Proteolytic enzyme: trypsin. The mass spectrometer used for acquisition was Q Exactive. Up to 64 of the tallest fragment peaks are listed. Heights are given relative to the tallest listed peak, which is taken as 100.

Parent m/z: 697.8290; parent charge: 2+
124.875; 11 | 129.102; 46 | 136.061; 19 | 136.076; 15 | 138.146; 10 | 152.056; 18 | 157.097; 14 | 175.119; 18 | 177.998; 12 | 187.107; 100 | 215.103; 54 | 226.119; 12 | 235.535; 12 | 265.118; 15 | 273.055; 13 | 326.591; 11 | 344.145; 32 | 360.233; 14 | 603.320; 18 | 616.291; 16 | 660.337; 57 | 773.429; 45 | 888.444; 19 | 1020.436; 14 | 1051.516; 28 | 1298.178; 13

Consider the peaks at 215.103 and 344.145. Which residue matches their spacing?
The separation is 129.042, consistent with glutamate (E) at residue mass 129.043.

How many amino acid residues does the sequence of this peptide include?
The peptide is 13 residues long.

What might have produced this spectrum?
#1 DVEYDLGGGEGKR (99%)

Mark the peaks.
175.119 [y1], 360.233 [y3], 603.320 [y6], 660.337 [y7], 773.429 [y8], 888.444 [y9], 1051.516 [y10], 215.103 [b2], 344.145 [b3], 187.107 [a2], 136.076 [imm. Y]